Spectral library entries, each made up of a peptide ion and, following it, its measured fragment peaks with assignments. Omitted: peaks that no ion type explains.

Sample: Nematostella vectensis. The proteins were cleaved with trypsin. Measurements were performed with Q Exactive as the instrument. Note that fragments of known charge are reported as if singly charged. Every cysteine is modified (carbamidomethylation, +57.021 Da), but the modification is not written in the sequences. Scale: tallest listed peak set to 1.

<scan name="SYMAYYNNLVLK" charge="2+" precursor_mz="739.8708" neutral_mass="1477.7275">
<mz>104.053 129.102 130.086 136.076 147.113 175.091 203.085 223.108 235.107 251.102 260.197 342.177 359.265 364.132 366.148 382.143 392.159 435.169 441.243 453.180 472.351 505.238 513.788 586.390 700.437 863.496 1026.561 1097.599 1228.641</mz>
<i>0.20 0.05 0.05 0.25 0.11 0.08 0.11 1.00 0.02 0.85 0.12 0.05 0.09 0.02 0.07 0.34 0.02 0.04 0.05 0.10 0.02 0.04 0.03 0.05 0.17 0.45 0.47 0.48 0.24</i>
<annotation>"imm. M" "y1-18" "y1-17" "imm. Y" "y1" "int MA-28" "int MA" "a2" "int AY" "b2" "y2" "int NNL" "y3" "b3-18" "int YMA" "b3" "int YNN" "b4-18" "int NNLV" "b4" "y4" "int YNNL" "y8^2" "y5" "y6" "y7" "y8" "y9" "y10"</annotation>
</scan>
Confidence: 0.99